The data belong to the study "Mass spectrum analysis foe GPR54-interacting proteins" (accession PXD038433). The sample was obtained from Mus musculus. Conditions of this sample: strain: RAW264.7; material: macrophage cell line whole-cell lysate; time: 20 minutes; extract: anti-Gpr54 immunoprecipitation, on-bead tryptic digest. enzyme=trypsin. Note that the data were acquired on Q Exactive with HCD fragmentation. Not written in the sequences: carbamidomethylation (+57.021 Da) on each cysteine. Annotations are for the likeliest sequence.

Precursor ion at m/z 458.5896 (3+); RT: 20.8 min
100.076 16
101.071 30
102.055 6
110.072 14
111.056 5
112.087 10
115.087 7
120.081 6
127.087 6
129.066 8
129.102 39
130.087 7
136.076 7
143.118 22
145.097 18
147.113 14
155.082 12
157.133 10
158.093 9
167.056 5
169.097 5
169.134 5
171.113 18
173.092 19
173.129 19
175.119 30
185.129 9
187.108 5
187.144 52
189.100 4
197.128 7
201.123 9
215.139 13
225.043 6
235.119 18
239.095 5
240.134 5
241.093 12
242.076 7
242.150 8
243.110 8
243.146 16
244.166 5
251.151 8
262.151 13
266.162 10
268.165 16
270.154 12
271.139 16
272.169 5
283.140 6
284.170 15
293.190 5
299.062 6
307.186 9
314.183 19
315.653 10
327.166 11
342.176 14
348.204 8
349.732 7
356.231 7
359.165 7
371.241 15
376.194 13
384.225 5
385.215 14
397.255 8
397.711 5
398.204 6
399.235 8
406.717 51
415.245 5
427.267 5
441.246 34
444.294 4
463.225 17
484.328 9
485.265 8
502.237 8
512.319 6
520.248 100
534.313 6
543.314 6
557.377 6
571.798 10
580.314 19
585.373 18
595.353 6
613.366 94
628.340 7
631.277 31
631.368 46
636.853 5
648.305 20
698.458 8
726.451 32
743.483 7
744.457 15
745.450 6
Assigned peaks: 175.119 [y1] | 262.151 [y2] | 376.194 [y3] | 463.225 [y4] | 520.248 [y5] | 648.305 [y6] | 580.314 [y10^2] | 636.853 [y11^2] | 215.139 [b2] | 371.241 [b3] | 484.328 [b4] | 613.366 [b5] | 307.186 [b5^2] | 726.451 [b6] | 158.093 [y1-17] | 359.165 [y3-17] | 502.237 [y5-18] | 631.277 [y6-17] | 315.653 [y6-18^2] | 571.798 [y10-17^2] | 628.340 [y11-17^2] | 197.128 [b2-18] | 595.353 [b5-18] | 187.144 [a2] | 585.373 [a5] | 698.458 [a6] | 399.235 [internal-RLE] | 512.319 [internal-IRLE] | 101.071 [imm. Q] | 102.055 [imm. E] | 112.087 [imm. R-17]
Leading candidate: TIRLELQGSNSR - near certain, 99%
Modifications: none
Calculated monoisotopic mass: 1372.7423 Da
Intensity explained: 44%
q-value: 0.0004
Source protein: Nucleolin (Ncl, P09405)
Position in protein: 553-564
Organism: Mus musculus
Residues whose order the peaks leave open: none